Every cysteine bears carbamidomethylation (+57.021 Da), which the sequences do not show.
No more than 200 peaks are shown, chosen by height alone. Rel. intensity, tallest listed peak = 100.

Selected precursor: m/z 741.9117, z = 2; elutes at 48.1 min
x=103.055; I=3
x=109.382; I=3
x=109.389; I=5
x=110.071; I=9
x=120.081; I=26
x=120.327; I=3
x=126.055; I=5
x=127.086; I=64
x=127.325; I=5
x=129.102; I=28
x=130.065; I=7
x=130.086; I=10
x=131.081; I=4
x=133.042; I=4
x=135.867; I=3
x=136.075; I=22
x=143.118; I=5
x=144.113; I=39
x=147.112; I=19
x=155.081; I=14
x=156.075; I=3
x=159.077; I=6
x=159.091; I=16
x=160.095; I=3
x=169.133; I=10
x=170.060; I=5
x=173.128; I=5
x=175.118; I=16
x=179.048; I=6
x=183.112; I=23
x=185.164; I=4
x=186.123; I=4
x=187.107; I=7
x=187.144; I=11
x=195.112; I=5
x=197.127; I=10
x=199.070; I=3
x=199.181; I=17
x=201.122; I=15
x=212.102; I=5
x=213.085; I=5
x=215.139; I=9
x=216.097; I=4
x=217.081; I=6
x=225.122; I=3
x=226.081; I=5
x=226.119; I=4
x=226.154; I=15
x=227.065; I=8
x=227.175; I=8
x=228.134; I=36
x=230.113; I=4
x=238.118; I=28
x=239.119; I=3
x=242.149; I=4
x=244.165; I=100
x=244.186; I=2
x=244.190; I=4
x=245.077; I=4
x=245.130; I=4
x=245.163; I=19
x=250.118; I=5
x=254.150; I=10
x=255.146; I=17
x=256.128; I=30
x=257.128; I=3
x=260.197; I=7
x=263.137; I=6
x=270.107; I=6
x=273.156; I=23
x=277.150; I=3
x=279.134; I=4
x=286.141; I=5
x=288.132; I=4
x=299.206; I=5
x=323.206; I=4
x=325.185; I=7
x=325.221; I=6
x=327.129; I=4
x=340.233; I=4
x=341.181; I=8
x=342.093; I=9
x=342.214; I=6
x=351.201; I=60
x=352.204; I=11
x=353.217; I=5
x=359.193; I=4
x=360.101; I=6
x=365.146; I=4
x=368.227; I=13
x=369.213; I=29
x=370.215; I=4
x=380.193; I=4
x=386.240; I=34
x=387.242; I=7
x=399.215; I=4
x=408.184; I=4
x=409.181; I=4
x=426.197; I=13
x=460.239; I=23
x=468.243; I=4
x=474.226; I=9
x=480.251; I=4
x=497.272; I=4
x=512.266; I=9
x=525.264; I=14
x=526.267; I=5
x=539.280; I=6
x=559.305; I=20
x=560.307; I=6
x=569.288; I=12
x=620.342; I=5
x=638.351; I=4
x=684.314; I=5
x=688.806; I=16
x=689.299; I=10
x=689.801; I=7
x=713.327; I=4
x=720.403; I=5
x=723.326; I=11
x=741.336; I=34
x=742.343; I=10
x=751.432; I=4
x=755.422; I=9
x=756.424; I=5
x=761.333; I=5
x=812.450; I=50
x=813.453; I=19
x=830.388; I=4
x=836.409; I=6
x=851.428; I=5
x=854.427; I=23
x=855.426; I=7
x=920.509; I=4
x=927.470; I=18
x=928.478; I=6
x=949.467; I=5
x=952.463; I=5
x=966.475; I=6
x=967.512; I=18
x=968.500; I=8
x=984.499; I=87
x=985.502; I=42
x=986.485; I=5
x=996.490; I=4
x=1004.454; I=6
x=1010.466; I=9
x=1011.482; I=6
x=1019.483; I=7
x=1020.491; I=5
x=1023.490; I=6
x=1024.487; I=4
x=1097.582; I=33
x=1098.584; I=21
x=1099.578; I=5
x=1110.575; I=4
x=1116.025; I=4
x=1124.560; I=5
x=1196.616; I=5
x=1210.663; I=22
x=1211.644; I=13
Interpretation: K(carb)TLLGDGPVVTDPK - strong, 90%
Modifications: carbamylation on K1
Molecular formula: C65H111N17O22
Theoretical neutral mass: 1481.8090 Da
Intensity explained: 54%
Bond coverage: 11 of 13
Source protein: Rho GDP-dissociation inhibitor 2 (ARHGDIB, P52566)
Location: 50-63
Stretches of unproven order: K1-T2, P8-V9
Labelled peaks:
* 244.165 = y2+
* 984.499 = y10+
* 127.086 = int(GP-CO)
* 812.450 = y8+
* 985.502 = y10+ 13C
* 144.113 = a1+
* 386.240 = b3+
* 1097.582 = y11+
* 256.128 = b2-NH3+
* 369.213 = b3-NH3+
* 129.102 = y1-H2O+
* 183.112 = int(VT-H2O)
* 273.156 = b2+
* 460.239 = y4+
* 1210.663 = y12+
* 1098.584 = y11+ 13C
* 559.305 = y5+
* 813.453 = y8+ 13C
* 245.163 = a2+
* 147.112 = y1+
* 927.470 = y9+
* 255.146 = b2-H2O+
* 199.181 = int(LL-CO)
* 226.154 = y2-H2O+
* 201.122 = int(VT)
* 155.081 = int(GP)
* 368.227 = b3-H2O+
* 187.144 = int(TL-CO)
* 254.150 = int(GPV)
* 197.127 = int(PV)
* 169.133 = int(PV-CO)
* 130.086 = y1-NH3+
* 755.422 = y7+
* 215.139 = int(TL)
* 341.181 = y3-H2O+
* 227.175 = int(LL)
* 387.242 = b3+ 13C
* 928.478 = y9+ 13C
* 217.081 = int(TD)
* 560.307 = y5+ 13C
* 270.107 = int(DGP)
* 353.217 = int(GPVV)
* 1099.578 = y11+ 13C2
* 756.424 = y7+ 13C
* 213.085 = int(DP)
* 286.141 = int(LGD)
* 173.128 = int(VT-CO)
* 370.215 = b3-NH3+ 13C
* 359.193 = y3+
* 327.129 = int(GDGP)
* 199.070 = int(TD-H2O)

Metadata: The biological material was derived from Homo sapiens. Experimental condition: material: saliva. Digestion protease: trypsin. Measured on Q Exactive (HCD).